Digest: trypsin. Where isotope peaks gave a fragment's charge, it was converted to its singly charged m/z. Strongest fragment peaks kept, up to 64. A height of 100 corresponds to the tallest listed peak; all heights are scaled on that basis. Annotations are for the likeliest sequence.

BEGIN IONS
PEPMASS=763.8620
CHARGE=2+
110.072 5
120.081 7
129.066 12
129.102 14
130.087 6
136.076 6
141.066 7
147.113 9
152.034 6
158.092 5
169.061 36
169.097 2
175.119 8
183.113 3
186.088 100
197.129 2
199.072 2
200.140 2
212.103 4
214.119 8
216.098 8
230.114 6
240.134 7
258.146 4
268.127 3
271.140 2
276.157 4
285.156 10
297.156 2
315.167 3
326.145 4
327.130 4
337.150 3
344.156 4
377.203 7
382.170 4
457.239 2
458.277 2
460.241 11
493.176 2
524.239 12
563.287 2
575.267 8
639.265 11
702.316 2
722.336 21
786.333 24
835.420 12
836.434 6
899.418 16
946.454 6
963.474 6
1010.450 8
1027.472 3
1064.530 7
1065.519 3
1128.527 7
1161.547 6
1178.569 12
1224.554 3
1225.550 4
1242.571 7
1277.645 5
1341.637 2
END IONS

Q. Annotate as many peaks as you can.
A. y1 (147.11); y2 (276.16); y3 (377.20); y4 (524.24); y5 (639.27); y6 (786.33); y7 (899.42); y8 (1027.47); y9 (1128.53); y10 (1242.57); y11 (1341.64); b2 (186.09); b3 (285.16); y1-H2O (129.10); y1-NH3 (130.09); y2-H2O (258.15); y4-CH4SO (460.24); y5-CH4SO (575.27); y6-CH4SO (722.34); y7-CH4SO (835.42); y8-CH4SO (963.47); y8-NH3 (1010.45); y9-CH4SO (1064.53); y10-CH4SO (1178.57); y10-H2O (1224.55); y10-NH3 (1225.55); y11-CH4SO (1277.65); b2-NH3 (169.06); b3-NH3 (268.13); b4-NH3 (382.17); a2 (158.09); TQ-H2O internal (212.10); VN internal (214.12); NT internal (216.10); TQ internal (230.11); VNT-H2O internal (297.16); VNT internal (315.17); NTQ-H2O internal (326.15); NTQ internal (344.16); NTQI internal (457.24); Imm-F (120.08)

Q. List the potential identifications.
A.
1. GQVNTQIFDM[+15.9949]TEK	almost certain

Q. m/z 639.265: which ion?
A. The ion y5 accounts for m/z 639.265: the last 5 residues (DMTEK), charge 1+.

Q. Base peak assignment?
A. That peak, m/z 186.088, is b2: the first 2 residues (GQ), charge 1+.

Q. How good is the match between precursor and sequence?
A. Computed m/z 763.8614, giving +0.8 ppm error.

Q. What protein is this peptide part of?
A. Uncharacterized protein LOC118281271 (LOC118281271, A0A9R0DJY6, Spodoptera frugiperda), residues 147 to 159 (shared; other genes: 1).